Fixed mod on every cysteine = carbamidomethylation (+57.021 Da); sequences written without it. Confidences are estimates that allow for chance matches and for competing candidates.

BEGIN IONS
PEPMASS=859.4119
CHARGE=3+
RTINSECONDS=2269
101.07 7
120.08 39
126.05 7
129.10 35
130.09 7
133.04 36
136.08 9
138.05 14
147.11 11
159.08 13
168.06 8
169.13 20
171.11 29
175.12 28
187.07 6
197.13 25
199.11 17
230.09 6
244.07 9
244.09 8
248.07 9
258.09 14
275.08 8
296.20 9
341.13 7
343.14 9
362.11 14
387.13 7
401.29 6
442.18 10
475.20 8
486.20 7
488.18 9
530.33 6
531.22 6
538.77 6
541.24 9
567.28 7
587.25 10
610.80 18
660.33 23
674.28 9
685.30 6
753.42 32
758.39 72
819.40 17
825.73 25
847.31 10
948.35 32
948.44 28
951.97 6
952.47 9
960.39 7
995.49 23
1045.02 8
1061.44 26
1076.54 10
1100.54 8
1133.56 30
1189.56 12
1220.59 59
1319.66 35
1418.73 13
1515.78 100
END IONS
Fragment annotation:
175.12 → y1 +R
401.29 → y3 +II
530.33 → y4 +E
819.40 → y6 +CE
948.44 → y7 +E
1076.54 → y8 +K
538.77 → y8++
1133.56 → y9 +G
567.28 → y9++
1220.59 → y10 +S
610.80 → y10++
1319.66 → y11 +V
660.33 → y11++
1418.73 → y12 +V
1515.78 → y13 +P
758.39 → y13++
951.97 → y16++ +CNI
995.49 → y17++ +S
1045.02 → y18++ +V
1189.56 → y20++ +CT(fo)
825.73 → y21+++ +P
199.11 → b2 +TP
488.18 → b4 +CT(fo)
587.25 → b5 +V
674.28 → b6 +S
948.35 → b8 +CN
1061.44 → b9 +I
1100.54 → y19-H2O++
341.13 → b3-H2O
171.11 → a2
169.13 → int PV-CO
197.13 → int PV
230.09 → int PC-CO
248.07 → int SC
258.09 → int PC
275.08 → int CN
296.20 → int PVV
362.11 → int SCN
387.13 → int PCT(fo)
475.20 → int SCNI
486.20 → int PCT(fo)V
133.04 → immonium C(cam)
952.47 → y16++ iso1
Interpretation: TPCT(fo)VSCNIPVVSGKECEEIIR (75%); or (fo)-TPCTVSCNIPVVSGKECEEIIR (10%); or something else (15%)
Too few site-determining ions to place the modification firmly.
From protein: Fibrinogen beta chain (Fgb, Q8K0E8); Taxon: Mus musculus; Neutral mass: 2575.214 Da

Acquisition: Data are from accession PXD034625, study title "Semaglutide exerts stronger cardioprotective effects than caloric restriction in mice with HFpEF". Species: Mus musculus. The sample: material: blood plasma. Proteins were digested with trypsin. Fragmentation technique: HCD.